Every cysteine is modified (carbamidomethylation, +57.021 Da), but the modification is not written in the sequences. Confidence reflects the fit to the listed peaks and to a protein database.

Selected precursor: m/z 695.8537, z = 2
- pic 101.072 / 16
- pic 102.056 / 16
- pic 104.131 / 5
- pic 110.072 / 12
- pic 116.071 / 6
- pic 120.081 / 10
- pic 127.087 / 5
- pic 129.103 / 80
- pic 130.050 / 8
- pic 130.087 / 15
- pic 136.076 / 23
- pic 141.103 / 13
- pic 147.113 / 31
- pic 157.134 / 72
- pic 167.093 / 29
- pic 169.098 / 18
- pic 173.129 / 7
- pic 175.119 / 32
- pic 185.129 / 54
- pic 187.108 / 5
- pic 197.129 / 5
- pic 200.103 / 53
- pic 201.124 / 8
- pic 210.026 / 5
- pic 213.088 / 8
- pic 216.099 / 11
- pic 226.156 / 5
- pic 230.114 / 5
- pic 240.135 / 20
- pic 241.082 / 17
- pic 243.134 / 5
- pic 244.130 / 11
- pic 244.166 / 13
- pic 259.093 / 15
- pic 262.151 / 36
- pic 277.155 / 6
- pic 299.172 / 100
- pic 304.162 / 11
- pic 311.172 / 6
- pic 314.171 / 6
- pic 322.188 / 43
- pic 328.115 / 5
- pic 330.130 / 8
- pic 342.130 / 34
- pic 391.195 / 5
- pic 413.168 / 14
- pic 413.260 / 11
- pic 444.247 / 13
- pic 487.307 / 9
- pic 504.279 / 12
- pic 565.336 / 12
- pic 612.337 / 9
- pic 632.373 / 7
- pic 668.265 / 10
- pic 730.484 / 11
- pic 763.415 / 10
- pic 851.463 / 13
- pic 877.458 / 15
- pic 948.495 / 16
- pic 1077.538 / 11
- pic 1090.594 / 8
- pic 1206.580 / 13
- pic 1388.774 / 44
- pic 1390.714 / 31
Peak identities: 175.119 = y1 +R | 262.151 = y2 +S | 391.195 = y3 +E | 504.279 = y4 +L | 632.373 = y5 +K | 763.415 = y6 +M | 877.458 = y7 +N | 948.495 = y8 +A | 1077.538 = y9 +E | 1206.580 = y10 +E | 185.129 = b2 +AL | 314.171 = b3 +E | 157.134 = a2 | 330.130 = internal EEA | 102.056 = immonium E
Putative peptide: ALEEANMKLESR - 0.99
PTMs: none
Calculated mass: 1389.6922 Da
Precursor mass error: +0.5 ppm
Share of listed intensity explained: 27%
Order taken from the database: A1-L2

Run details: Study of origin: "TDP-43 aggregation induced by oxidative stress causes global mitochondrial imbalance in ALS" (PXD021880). Species sampled: Mus musculus. Enzyme: trypsin. Note that the instrument was Q Exactive HF. Fragment m/z values are singly charged equivalents where a charge could be assigned, and as recorded otherwise.